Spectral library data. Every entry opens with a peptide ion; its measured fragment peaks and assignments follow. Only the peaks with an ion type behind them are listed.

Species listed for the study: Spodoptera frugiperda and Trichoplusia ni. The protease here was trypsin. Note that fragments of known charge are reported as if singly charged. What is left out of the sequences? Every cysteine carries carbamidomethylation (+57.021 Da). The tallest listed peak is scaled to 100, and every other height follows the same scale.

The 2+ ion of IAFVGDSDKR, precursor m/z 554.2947
120.081;29% [imm(F)]
157.134;9% [a2]
175.119;6% [y1]
185.128;31% [b2]
219.148;15% [FV-28 internal]
247.145;7% [FV internal]
303.214;32% [y2]
332.197;19% [b3]
339.164;6% [y6^2]
388.701;6% [y7^2]
497.752;7% [y9^2]
505.279;15% [y4]
677.323;100% [y6]
776.389;67% [y7]
923.463;15% [y8]
924.472;16% [y8+i]
994.500;17% [y9]
Posterior probability: 99%

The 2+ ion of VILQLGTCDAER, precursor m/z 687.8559
175.119;9% [y1]
185.165;47% [a2]
213.160;50% [b2]
242.151;21% [LQ internal]
326.244;10% [b3]
355.238;10% [ILQ internal]
454.303;7% [b4]
490.229;4% [y4]
516.229;3% [y9-18^2]
650.259;3% [y5]
751.299;11% [y6]
790.322;5% [y7-18]
808.327;100% [y7]
903.409;2% [y8-18]
921.409;88% [y8]
1031.462;2% [y9-18]
1032.446;19% [y9-17]
1049.466;47% [y9]
1162.554;60% [y10]
Posterior probability: 99%

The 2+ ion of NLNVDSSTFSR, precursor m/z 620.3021
175.119;5% [y1]
186.124;9% [NV-28 internal]
200.140;70% [a2]
211.108;7% [b2-17]
214.119;4% [NV internal]
228.134;40% [b2]
245.124;1% [y2-17]
262.151;3% [y2]
324.166;1% [b3-18]
325.153;6% [b3-17]
342.177;17% [b3]
409.216;3% [y3]
441.246;4% [b4]
510.270;5% [y4]
597.296;9% [y5]
611.786;1% [prec-17^2]
666.322;1% [y6-18]
684.331;55% [y6]
799.360;96% [y7]
880.418;3% [y8-18]
898.427;55% [y8]
994.453;4% [y9-18]
995.445;22% [y9-17]
1012.471;100% [y9]
Posterior probability: 99%